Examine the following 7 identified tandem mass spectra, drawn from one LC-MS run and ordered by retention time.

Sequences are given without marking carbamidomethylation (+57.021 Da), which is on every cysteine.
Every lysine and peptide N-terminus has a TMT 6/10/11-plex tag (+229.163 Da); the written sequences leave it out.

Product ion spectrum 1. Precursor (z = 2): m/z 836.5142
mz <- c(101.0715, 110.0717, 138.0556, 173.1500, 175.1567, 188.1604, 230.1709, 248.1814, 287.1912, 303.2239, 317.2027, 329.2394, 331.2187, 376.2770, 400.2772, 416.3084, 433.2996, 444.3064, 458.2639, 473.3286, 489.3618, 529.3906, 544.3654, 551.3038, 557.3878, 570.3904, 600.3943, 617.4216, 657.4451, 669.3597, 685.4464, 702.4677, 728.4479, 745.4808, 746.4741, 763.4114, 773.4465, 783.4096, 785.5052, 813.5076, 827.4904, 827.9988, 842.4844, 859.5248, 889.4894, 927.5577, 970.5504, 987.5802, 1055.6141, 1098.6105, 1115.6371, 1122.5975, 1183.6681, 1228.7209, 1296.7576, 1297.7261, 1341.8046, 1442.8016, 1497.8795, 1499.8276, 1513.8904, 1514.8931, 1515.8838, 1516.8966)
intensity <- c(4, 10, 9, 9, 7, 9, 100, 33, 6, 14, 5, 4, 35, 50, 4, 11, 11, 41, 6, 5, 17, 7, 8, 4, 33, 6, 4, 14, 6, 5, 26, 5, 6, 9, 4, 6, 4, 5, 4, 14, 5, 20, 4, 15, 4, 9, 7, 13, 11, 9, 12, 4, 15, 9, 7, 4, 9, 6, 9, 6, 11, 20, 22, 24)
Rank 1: TLLQQNQQLK
Match probability: 99%
Modified residues: only the fixed ones; Theoretical neutral mass: 1671.0085 Da; Share of listed intensity explained: 64%; Bond coverage: 9 of 9; Protein: Golgin subfamily A member 3 (GOLGA3, Q08378); Organism: Homo sapiens; Residues whose order the peaks leave open: none
Matched peaks: 376.28 -> y1, 489.36 -> y2, 617.42 -> y3, 745.48 -> y4, 859.52 -> y5, 987.58 -> y6, 1115.64 -> y7, 1228.72 -> y8, 1341.80 -> y9, 331.22 -> b1, 444.31 -> b2, 557.39 -> b3, 685.45 -> b4, 813.51 -> b5, 927.56 -> b6, 1055.61 -> b7, 1183.67 -> b8, 1296.76 -> b9, 600.39 -> y3-17, 728.45 -> y4-17, 970.55 -> y6-17, 1098.61 -> y7-17, 303.22 -> a1, 416.31 -> a2, 529.39 -> a3, 828.00 -> precursor-17^2, 101.07 -> Q immonium, 230.17 -> cleaved tag

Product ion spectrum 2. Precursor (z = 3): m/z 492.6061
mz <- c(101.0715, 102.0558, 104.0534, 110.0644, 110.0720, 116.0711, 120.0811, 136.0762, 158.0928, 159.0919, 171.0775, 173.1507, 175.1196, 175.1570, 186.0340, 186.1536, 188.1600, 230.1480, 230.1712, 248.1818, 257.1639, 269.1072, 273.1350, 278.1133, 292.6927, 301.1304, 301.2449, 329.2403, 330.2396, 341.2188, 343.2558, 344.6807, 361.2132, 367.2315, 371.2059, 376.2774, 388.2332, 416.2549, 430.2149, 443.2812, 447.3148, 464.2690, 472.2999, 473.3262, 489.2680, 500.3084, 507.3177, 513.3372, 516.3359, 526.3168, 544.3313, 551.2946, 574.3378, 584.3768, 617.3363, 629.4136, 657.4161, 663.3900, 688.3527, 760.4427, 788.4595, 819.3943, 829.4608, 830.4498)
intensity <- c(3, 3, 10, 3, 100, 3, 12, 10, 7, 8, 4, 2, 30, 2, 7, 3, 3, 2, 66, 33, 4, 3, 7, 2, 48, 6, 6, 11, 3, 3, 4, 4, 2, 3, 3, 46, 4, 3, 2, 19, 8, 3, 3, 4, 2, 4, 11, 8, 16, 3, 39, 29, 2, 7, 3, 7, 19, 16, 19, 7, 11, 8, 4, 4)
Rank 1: VNTLMHYNVR
Match probability: 99%
Modified residues: only the fixed ones; Theoretical neutral mass: 1474.7918 Da; Share of listed intensity explained: 60%; Bond coverage: 8 of 9; Protein: Plexin-B2 (PLXNB2, O15031); Organism: Homo sapiens; Residues whose order the peaks leave open: N8-V9
Matched peaks: 175.12 -> y1, 388.23 -> y3, 551.29 -> y4, 688.35 -> y5, 344.68 -> y5^2, 819.39 -> y6, 329.24 -> b1, 443.28 -> b2, 544.33 -> b3, 657.42 -> b4, 788.46 -> b5, 158.09 -> y1-17, 257.16 -> y2-17, 371.21 -> y3-17, 526.32 -> b3-18, 301.24 -> a1, 516.34 -> a3, 269.11 -> MH internal, 273.14 -> HY-28 internal, 278.11 -> YN internal, 301.13 -> HY internal, 104.05 -> M immonium, 110.07 -> H immonium, 136.08 -> Y immonium, 230.17 -> cleaved tag

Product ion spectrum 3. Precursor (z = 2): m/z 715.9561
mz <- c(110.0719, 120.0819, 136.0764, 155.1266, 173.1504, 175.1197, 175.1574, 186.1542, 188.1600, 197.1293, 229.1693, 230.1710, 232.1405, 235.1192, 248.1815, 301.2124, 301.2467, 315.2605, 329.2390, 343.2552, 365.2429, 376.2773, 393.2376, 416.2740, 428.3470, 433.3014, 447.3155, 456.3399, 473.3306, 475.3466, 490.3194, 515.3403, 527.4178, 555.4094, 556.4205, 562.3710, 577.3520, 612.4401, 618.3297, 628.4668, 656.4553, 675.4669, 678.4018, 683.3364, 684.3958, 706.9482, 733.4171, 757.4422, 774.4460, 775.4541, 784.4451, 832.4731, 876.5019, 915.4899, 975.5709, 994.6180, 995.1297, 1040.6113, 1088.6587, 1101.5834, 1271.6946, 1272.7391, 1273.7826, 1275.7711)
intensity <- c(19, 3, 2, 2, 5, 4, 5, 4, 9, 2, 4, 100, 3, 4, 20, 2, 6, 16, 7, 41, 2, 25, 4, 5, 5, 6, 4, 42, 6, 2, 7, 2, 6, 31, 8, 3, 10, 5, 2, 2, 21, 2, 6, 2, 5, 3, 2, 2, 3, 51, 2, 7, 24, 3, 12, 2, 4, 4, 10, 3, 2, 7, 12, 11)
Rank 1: LLVTPTSGGK
Match probability: 99%
Modified residues: only the fixed ones; Theoretical neutral mass: 1429.8910 Da; Share of listed intensity explained: 67%; Bond coverage: 9 of 9; Protein: Collagen alpha-1(XIV) chain (COL14A1, Q05707); Organism: Homo sapiens; Residues whose order the peaks leave open: none
Matched peaks: 376.28 -> y1, 433.30 -> y2, 490.32 -> y3, 577.35 -> y4, 678.40 -> y5, 775.45 -> y6, 876.50 -> y7, 975.57 -> y8, 1088.66 -> y9, 343.26 -> b1, 456.34 -> b2, 555.41 -> b3, 656.46 -> b4, 416.27 -> y2-17, 757.44 -> y6-18, 315.26 -> a1, 428.35 -> a2, 527.42 -> a3, 706.95 -> precursor-18^2, 230.17 -> cleaved tag

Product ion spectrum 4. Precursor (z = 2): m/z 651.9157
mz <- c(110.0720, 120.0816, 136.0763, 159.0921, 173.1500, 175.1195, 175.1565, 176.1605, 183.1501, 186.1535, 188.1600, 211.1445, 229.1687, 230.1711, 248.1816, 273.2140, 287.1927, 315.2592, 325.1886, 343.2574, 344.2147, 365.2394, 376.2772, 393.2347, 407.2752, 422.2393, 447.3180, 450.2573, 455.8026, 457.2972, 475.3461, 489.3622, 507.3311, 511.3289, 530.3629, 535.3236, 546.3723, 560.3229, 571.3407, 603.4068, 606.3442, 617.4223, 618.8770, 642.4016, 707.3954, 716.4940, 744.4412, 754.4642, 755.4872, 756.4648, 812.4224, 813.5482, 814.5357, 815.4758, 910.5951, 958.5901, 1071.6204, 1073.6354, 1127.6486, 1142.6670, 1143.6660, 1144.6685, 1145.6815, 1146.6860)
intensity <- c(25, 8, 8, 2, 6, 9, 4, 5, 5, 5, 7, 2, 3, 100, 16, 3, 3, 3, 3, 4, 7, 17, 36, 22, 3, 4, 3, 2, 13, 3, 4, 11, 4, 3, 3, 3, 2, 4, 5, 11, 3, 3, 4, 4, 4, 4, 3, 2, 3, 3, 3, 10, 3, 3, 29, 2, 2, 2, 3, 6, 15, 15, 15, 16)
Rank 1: YPPINLK
Match probability: 99%
Modified residues: only the fixed ones; Theoretical neutral mass: 1301.8113 Da; Share of listed intensity explained: 51%; Bond coverage: 6 of 6; Protein: Collagen alpha-6(VI) chain (COL6A6, A6NMZ7); Organism: Homo sapiens; Residues whose order the peaks leave open: none
Matched peaks: 376.28 -> y1, 489.36 -> y2, 603.41 -> y3, 716.49 -> y4, 813.55 -> y5, 407.28 -> y5^2, 910.60 -> y6, 455.80 -> y6^2, 393.23 -> b1, 365.24 -> a1, 325.19 -> PIN internal, 422.24 -> PPIN internal, 535.32 -> PPINL internal, 136.08 -> Y immonium, 230.17 -> cleaved tag

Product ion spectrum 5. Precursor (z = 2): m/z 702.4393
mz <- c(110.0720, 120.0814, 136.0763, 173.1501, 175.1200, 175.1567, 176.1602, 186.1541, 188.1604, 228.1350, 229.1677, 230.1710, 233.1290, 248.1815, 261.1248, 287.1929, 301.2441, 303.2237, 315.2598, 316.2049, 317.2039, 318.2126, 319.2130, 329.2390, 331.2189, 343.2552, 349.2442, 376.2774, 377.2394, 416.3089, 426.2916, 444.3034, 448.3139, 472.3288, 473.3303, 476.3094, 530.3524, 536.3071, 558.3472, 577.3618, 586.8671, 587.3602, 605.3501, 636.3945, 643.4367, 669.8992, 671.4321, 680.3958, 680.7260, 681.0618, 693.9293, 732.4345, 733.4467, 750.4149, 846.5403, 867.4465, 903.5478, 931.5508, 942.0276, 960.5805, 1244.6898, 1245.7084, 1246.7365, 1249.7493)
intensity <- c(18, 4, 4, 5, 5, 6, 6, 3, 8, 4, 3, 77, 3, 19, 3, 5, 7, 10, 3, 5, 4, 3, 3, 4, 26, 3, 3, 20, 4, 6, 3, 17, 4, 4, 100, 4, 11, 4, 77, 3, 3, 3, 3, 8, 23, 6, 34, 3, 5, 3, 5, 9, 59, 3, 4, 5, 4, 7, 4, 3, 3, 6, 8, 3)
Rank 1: TINIPYPK
Match probability: 99%
Modified residues: only the fixed ones; Theoretical neutral mass: 1402.8590 Da; Share of listed intensity explained: 71%; Bond coverage: 7 of 7; Protein: Prolyl endopeptidase FAP (FAP, Q12884); Organism: Homo sapiens; Residues whose order the peaks leave open: none
Matched peaks: 376.28 -> y1, 473.33 -> y2, 636.39 -> y3, 733.45 -> y4, 846.54 -> y5, 960.58 -> y6, 331.22 -> b1, 444.30 -> b2, 558.35 -> b3, 671.43 -> b4, 931.55 -> b6, 426.29 -> b2-18, 303.22 -> a1, 416.31 -> a2, 530.35 -> a3, 643.44 -> a4, 903.55 -> a6, 693.93 -> precursor-17^2, 228.14 -> IN internal, 233.13 -> PY-28 internal, 261.12 -> PY internal, 136.08 -> Y immonium, 230.17 -> cleaved tag

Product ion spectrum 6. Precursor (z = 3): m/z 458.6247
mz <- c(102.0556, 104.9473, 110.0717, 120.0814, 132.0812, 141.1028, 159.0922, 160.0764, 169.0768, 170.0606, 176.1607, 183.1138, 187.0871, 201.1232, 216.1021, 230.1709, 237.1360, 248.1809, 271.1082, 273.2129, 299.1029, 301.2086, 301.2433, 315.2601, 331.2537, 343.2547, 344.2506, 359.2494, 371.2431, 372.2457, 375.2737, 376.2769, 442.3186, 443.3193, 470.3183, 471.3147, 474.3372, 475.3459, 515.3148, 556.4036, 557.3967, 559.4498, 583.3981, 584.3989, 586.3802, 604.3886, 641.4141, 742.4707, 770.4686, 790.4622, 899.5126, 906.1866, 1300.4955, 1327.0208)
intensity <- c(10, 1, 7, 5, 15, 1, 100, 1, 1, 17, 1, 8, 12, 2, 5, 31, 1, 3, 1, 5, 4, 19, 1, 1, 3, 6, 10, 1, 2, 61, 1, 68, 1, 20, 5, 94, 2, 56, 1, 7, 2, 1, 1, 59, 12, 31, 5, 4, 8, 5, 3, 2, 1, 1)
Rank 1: AAVLWEVK
Match probability: 99%
Modified residues: only the fixed ones; Theoretical neutral mass: 1372.8484 Da; Share of listed intensity explained: 81%; Bond coverage: 7 of 7; Protein: All-trans-retinol dehydrogenase [NAD(+)] ADH1B (ADH1B, P00325); Organism: Homo sapiens; Residues whose order the peaks leave open: none
Matched peaks: 376.28 -> y1, 475.35 -> y2, 604.39 -> y3, 790.46 -> y4, 301.21 -> b1, 372.25 -> b2, 471.31 -> b3, 584.40 -> b4, 359.25 -> y1-17, 586.38 -> y3-18, 273.21 -> a1, 344.25 -> a2, 443.32 -> a3, 556.40 -> a4, 102.06 -> E immonium, 159.09 -> W immonium, 230.17 -> cleaved tag

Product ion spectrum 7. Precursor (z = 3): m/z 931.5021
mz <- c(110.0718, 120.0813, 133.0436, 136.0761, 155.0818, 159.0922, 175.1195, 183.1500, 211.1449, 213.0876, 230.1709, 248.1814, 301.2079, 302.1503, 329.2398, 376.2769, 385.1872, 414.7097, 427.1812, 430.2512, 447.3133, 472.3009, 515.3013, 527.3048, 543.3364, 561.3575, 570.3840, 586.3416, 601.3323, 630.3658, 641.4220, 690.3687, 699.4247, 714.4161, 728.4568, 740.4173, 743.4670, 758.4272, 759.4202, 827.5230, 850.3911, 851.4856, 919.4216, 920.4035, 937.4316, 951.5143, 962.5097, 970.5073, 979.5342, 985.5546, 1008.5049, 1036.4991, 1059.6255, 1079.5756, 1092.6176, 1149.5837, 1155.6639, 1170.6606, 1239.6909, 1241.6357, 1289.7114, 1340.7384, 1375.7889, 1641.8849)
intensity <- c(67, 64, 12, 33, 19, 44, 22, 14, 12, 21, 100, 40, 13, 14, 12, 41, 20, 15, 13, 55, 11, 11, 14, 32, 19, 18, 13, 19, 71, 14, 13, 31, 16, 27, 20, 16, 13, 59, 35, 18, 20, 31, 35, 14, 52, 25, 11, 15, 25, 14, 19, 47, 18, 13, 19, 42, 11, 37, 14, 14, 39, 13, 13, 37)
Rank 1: VLQASVLDDWFPLQGGQGQVHLR
Match probability: 90%
Modified residues: only the fixed ones; Theoretical neutral mass: 2791.4972 Da; Share of listed intensity explained: 29%; Bond coverage: 10 of 22; Protein: Extended synaptotagmin-1 (ESYT1, Q9BSJ8); Organism: Homo sapiens; Residues whose order the peaks leave open: L2-Q3, L7-D9, W10-F11, P12-L13, G15-L22
Matched peaks: 175.12 -> y1, 951.51 -> y9, 1079.58 -> y10, 1289.71 -> y12, 329.24 -> b1, 570.38 -> b3, 641.42 -> b4, 728.46 -> b5, 827.52 -> b6, 1170.66 -> b9, 110.07 -> H immonium, 120.08 -> F immonium, 159.09 -> W immonium, 230.17 -> cleaved tag
Another precursor seems to contribute: ELASQPDVDGFLVGGASLKPEFVDIINAK, 4+, precursor 930.03. Ions: 376.28 -> y1, 447.31 -> y2, 472.30 -> b2, 543.34 -> b3, 561.36 -> y3, 630.37 -> b4, 758.43 -> b5, 970.51 -> b7

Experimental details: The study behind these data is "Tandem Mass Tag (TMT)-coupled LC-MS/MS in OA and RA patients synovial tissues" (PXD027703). The analysed material came from Homo sapiens. Sample details: run type: fraction series; material: synovial tissue; mixed groups: rheumatoid arthritis pools and osteoarthritis pools; extract: high pH reversed-phase peptide fraction. Proteins were digested with trypsin. Setup: Q Exactive, HCD.